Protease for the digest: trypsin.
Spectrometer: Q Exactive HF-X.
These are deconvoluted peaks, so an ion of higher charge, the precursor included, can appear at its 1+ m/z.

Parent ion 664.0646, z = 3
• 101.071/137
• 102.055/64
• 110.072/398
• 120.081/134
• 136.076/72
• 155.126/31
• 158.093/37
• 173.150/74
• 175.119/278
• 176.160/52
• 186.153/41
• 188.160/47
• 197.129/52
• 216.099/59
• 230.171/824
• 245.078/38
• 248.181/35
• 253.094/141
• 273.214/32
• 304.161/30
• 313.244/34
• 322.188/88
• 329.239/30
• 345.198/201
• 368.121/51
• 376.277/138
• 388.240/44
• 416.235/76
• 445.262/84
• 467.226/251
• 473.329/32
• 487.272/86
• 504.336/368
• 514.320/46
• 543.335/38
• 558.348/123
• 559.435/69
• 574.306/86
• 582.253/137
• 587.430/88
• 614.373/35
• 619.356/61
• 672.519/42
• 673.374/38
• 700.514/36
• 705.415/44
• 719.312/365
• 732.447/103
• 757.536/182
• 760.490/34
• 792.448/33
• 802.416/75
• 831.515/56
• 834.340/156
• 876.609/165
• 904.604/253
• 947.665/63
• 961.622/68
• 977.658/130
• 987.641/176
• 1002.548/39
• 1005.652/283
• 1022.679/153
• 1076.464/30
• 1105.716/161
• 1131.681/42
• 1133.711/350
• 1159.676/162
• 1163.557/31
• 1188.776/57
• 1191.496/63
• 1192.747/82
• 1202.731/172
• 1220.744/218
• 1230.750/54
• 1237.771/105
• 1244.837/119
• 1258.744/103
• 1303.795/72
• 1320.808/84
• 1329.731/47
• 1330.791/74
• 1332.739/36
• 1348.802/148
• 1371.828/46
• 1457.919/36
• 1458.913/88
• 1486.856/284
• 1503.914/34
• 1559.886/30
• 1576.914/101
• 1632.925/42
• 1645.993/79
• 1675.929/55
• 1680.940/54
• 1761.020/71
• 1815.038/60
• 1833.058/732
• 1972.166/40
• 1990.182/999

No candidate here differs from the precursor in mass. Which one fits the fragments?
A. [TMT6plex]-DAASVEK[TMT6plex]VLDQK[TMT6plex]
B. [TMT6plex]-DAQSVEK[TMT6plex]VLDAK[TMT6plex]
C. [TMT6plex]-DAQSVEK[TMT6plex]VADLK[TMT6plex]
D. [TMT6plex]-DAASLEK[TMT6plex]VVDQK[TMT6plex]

A, which is [TMT6plex]-DAASVEK[TMT6plex]VLDQK[TMT6plex]. b and y ions matched in the spectrum: 17 for A, 4 for B, 4 for C and 12 for D.

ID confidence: very high
What each peak is:
101.07	immonium Q
102.06	immonium E
230.17	cleaved tag
345.20	b1
376.28	y1
388.24	a2
416.24	b2
487.27	b3
504.34	y2
574.31	b4
673.37	b5
732.45	y4
802.42	b6
831.52	y5
1131.68	a7
1159.68	b7
1188.78	y6
1230.75	a8
1258.74	b8
1371.83	b9
1486.86	b10
1503.91	y9
1645.99	y11
1990.18	precursor